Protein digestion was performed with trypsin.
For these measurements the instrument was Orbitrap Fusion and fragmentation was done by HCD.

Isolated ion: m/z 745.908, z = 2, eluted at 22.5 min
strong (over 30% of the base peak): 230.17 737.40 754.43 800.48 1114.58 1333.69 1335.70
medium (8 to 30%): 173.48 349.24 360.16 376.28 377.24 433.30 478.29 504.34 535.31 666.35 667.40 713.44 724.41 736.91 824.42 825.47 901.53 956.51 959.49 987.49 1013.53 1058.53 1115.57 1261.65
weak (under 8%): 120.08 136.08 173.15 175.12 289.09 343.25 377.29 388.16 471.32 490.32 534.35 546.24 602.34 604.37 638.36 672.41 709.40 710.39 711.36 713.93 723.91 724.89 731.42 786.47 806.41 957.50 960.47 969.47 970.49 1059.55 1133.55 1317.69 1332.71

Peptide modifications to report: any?
Yes. What should be reported: a TMT 6/10/11-plex tag on the N-terminus and a TMT 6/10/11-plex tag on K10.

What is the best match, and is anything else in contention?
(+229.16)-FTGMASYAGK(+229.16)
How sure: confident, 99%
Other candidates: none

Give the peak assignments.
120.08 immonium F, 136.08 immonium Y, 230.17 whole tag, 349.24 a1, 376.28 y1, 377.24 b1, 433.30 y2, 478.29 b2, 504.34 y3, 535.31 b3, 638.36 a4, 666.35 b4, 667.40 y4, 736.91 precursor-18^2, 737.40 precursor-17^2, 754.43 y5, 806.41 b6-18, 824.42 b6, 825.47 y6, 956.51 y7, 959.49 a7, 969.47 b7-18, 987.49 b7, 1013.53 y8, 1058.53 b8, 1114.58 y9

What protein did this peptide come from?
Uncharacterized protein (CHLRE_18g750047v5, A0A2K3CNK7), residues 4172 to 4181 (shared; other genes: 3).

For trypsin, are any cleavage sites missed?
There are none.

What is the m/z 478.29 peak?
The peak at m/z 478.29 belongs to b2, i.e. the first 2 residues (FT), charge 1+.

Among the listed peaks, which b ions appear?
b1, b2, b3, b4, b6, b7 and b8.